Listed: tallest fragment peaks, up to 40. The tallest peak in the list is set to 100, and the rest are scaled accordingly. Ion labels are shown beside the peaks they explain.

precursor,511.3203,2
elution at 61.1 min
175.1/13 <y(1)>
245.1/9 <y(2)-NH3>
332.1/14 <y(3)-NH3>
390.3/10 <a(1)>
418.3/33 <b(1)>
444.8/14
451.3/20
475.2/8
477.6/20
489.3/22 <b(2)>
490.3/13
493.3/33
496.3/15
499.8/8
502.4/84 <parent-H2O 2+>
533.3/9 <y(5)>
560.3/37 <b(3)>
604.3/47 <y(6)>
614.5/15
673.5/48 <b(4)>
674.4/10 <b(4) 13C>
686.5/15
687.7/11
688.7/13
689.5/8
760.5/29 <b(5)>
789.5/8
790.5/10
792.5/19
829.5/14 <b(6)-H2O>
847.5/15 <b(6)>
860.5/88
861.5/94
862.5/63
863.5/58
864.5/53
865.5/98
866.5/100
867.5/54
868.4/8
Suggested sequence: (+304.21)-LAALSSR - very high, 99%
Modifications: a TMTpro tag on the N-terminus; Formula: C38[13C]7H81N11[15N]2O13; Theoretical neutral mass: 1020.6252 Da; Bond coverage: 6 of 6; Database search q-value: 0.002; Taxon: Rattus norvegicus; Neutral mass: 1020.626 Da; Order not fixed by the main ion series: none

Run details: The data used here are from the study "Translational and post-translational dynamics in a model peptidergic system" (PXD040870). Taxon: Rattus norvegicus. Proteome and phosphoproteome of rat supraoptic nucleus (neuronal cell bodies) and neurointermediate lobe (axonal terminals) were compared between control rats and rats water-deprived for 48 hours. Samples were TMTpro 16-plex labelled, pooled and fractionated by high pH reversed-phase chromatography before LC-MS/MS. Experimental condition: strain: Sprague Dawley; material: supraoptic nucleus (neuronal cell bodies); group: treatments mixed within TMT plex: control and 48 h water deprivation; fraction: 12. Enzymatic digestion was performed using trypsin. Run on Orbitrap Fusion Lumos, fragmented with CID. Fragment tolerance: 0.5 m/z.